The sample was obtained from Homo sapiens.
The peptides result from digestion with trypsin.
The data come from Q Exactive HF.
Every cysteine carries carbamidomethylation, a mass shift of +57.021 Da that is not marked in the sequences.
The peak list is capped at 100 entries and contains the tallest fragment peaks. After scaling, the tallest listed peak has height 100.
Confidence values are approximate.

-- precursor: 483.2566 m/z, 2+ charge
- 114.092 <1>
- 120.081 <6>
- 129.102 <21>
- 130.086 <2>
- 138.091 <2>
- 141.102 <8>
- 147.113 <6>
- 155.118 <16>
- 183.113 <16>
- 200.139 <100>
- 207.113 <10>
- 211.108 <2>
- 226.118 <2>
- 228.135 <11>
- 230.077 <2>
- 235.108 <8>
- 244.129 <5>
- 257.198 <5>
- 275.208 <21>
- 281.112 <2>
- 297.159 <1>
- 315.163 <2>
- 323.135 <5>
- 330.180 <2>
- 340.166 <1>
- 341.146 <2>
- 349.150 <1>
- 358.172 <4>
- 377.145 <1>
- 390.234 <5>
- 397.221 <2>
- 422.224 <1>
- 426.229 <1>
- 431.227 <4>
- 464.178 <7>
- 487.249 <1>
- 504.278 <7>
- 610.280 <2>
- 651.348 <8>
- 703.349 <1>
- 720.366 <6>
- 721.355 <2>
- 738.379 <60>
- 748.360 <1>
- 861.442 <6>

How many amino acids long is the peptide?
It contains 8 residues.

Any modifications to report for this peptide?
No.

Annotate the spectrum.
147.11 -> y1 +K, 275.21 -> y2 +K, 390.23 -> y3 +D, 504.28 -> y4 +N, 651.35 -> y5 +F, 738.38 -> y6 +S, 426.23 -> y7^2+ +I, 228.14 -> b2 +NI, 315.16 -> b3 +S, 129.10 -> y1-H2O, 130.09 -> y1-NH3, 257.20 -> y2-H2O, 487.25 -> y4-NH3, 244.13 -> y4-NH3^2+, 720.37 -> y6-H2O, 721.36 -> y6-NH3, 211.11 -> b2-NH3, 297.16 -> b3-H2O, 200.14 -> a2, 207.11 -> internal SF-CO, 230.08 -> internal ND, 235.11 -> internal SF, 349.15 -> internal SFN, 358.17 -> internal NDK, 377.15 -> internal FND, 464.18 -> internal SFND, 120.08 -> immonium F

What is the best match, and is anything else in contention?
  NISFNDKK (0.99)